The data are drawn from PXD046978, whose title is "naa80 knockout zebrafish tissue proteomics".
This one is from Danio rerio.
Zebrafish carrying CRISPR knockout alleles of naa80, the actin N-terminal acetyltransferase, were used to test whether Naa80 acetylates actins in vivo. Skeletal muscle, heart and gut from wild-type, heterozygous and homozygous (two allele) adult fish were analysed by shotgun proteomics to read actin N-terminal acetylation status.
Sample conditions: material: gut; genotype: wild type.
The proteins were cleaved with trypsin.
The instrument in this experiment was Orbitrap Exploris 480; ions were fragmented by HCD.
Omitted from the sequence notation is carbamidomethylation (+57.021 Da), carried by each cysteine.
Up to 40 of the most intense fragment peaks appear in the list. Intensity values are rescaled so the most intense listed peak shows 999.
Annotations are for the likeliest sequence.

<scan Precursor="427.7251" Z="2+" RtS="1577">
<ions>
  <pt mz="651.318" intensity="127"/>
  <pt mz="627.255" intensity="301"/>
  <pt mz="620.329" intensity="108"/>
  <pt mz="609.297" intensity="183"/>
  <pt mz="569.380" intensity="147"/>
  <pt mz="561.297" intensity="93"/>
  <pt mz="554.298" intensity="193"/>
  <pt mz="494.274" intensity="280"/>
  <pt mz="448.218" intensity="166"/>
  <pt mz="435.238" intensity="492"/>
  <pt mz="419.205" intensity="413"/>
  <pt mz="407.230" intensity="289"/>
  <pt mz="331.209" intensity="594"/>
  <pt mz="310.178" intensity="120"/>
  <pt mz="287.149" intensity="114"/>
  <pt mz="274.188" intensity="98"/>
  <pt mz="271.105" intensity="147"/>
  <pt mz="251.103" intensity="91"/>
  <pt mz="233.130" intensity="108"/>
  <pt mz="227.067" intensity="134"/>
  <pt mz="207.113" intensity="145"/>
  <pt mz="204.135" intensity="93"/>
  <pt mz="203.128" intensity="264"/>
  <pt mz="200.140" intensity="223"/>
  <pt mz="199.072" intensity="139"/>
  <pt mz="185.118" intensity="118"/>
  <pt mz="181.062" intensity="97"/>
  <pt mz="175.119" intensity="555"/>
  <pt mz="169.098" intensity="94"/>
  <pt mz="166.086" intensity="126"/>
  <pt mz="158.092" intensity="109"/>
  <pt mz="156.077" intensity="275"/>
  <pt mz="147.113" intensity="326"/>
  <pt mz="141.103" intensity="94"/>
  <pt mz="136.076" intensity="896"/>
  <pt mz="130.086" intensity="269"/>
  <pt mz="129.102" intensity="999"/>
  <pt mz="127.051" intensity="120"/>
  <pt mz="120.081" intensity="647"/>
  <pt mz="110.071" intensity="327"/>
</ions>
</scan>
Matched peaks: y1 147.113 | y2 310.178 | y3 407.230 | y4 554.298 | b4 448.218 | y1-H2O 129.102 | y1-NH3 130.086 | parent-NH3^2+ 419.205 | imm. F 120.081 | imm. Y 136.076
Sequence: GDKFPYK
Confidence: highly likely
Formula: C41H59N9O11; Monoisotopic mass: 853.4334 Da; Precursor mass error: +2.6 ppm; Share of listed intensity explained: 43%; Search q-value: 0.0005; Protein match: Inosine triphosphate pyrophosphatase (itpa, A5WVX0); Protein's organism: Danio rerio; Measured neutral mass: 853.436 Da